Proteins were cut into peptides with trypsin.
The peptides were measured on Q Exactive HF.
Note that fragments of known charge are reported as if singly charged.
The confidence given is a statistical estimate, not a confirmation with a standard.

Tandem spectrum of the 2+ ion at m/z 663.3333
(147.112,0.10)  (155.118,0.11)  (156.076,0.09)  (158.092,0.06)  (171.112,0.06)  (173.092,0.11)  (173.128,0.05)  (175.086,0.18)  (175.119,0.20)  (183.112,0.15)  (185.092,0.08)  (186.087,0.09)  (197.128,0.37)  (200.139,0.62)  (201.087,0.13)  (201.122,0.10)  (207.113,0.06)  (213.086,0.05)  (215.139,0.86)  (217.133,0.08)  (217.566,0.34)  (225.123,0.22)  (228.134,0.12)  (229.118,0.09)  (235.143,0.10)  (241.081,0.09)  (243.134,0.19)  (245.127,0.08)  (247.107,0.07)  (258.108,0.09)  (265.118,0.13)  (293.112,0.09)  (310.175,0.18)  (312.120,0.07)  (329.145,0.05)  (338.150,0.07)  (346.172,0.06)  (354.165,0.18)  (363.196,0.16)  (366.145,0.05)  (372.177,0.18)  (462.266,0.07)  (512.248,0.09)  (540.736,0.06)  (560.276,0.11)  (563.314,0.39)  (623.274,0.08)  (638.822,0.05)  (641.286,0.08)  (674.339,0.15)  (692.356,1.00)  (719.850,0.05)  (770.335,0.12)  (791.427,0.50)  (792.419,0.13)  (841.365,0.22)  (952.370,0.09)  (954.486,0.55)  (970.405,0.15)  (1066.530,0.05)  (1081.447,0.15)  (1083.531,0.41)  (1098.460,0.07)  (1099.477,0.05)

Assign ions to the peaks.
175.119 y1
363.196 y3
462.266 y4
563.314 y5
692.356 y6
791.427 y7
954.486 y8
1083.531 y9
243.134 b2
372.177 b3
158.092 y1-NH3
245.127 y2-NH3
346.172 y3-NH3
674.339 y6-H2O
225.123 b2-H2O
354.165 b3-H2O
215.139 a2
173.128 internal TV-CO
183.112 internal TV-H2O
201.122 internal TV
229.118 internal VE
265.118 internal EY-CO
293.112 internal EY

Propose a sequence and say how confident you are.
{"EIEYVETVTSR": "firm, 99%"}

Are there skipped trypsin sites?
No missed sites.

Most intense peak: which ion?
m/z 692.356 corresponds to y6, i.e. the last 6 residues (ETVTSR), charge 1+.

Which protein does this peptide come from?
BAR/IMD domain-containing adapter protein 2-like 1 (BAIAP2L1, Q9UHR4), residues 160 to 170.